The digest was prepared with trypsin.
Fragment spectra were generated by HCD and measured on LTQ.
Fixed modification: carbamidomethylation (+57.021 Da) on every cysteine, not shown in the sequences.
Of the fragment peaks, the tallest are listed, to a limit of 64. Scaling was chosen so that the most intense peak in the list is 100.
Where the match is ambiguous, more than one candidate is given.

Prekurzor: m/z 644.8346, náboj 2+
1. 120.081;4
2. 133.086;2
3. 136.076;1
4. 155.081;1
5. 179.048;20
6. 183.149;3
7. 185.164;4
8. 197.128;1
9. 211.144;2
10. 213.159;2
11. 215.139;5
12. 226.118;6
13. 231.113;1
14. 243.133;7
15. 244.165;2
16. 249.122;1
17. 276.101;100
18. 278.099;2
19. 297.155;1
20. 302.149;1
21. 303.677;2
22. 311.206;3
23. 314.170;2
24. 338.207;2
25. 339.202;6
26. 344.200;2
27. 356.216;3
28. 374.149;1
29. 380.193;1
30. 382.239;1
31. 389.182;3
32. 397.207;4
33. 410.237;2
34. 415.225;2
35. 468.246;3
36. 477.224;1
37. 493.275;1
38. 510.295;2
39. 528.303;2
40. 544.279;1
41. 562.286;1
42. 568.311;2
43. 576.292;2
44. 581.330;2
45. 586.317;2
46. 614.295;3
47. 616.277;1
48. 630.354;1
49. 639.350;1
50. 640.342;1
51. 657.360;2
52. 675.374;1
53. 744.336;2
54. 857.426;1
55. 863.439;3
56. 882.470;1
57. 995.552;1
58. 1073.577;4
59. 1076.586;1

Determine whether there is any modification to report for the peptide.
No, nothing to report.

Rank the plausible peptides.
ELLFTAPGALPC (99%)

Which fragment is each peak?
179.048,y1+
276.101,y2+
389.182,y3+
614.295,y6+
243.133,b2+
356.216,b3+
675.374,b6+
338.207,b3-H2O+
586.317,b5-H2O+
657.360,b6-H2O+
882.470,b9-H2O+
995.552,b10-H2O+
215.139,a2+
155.081,internal PG
183.149,internal LP-CO
211.144,internal LP
226.118,internal APG
231.113,internal FT-H2O
249.122,internal FT
297.155,internal APGA
339.202,internal PGAL
120.081,immonium F

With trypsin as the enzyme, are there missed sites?
None were missed.

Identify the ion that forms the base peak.
The ion at m/z 276.101 is y2+, corresponding to the last 2 residues (PC), charge 1+.

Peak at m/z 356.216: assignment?
Assignment for m/z 356.216: b3+, i.e. the first 3 residues (ELL), charge 1+.

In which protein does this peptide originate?
Fructose-bisphosphate aldolase 8, cytosolic (FBA8, Q9LF98), residues 57 to 68; number of other genes with the same peptide: 2.